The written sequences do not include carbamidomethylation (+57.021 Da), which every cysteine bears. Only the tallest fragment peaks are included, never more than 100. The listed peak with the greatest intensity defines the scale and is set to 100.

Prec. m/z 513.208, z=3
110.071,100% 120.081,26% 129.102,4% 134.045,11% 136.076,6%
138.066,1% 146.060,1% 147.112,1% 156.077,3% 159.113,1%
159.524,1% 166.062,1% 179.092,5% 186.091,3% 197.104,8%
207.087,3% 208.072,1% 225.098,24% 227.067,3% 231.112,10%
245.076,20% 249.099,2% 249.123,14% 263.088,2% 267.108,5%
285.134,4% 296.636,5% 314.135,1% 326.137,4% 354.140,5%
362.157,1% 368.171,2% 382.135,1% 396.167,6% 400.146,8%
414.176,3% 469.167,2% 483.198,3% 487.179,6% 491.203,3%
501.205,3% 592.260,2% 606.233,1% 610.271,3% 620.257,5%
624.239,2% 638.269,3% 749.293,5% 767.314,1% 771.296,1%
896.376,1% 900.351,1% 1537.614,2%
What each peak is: 134.05 y1; 263.09 y2; 400.15 y3; 487.18 y4; 624.24 y5; 771.30 y6; 900.35 y7; 414.18 b3; 501.21 b4; 638.27 b5; 767.31 b6; 245.08 y2-H2O; 382.14 y3-H2O; 469.17 y4-H2O; 606.23 y5-H2O; 396.17 b3-H2O; 483.20 b4-H2O; 620.26 b5-H2O; 749.29 b6-H2O; 896.38 b7-H2O; 249.12 a2; 610.27 a5; 1537.61 precursor; 197.10 internal-HS-CO; 207.09 internal-HS-H2O; 225.10 internal-HS; 249.10 internal-HE-H2O; 267.11 internal-HE; 285.13 internal-FH; 354.14 internal-SHE; 362.16 internal-HSH; 491.20 internal-HSHE; 110.07 imm(H); 120.08 imm(F)
Peptide call: EFHSHEFHSHED 95%
Bond coverage: 9 of 11 | Taxon: Homo sapiens | Measured neutral mass: 1536.602 Da | Peptide ends: one end was not made by the enzyme

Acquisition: This sample is of Homo sapiens origin. Proteolytic enzyme: trypsin. Instrument of acquisition: Q Exactive. Fragment peaks have been charge-reduced to 1+ wherever their charge could be determined.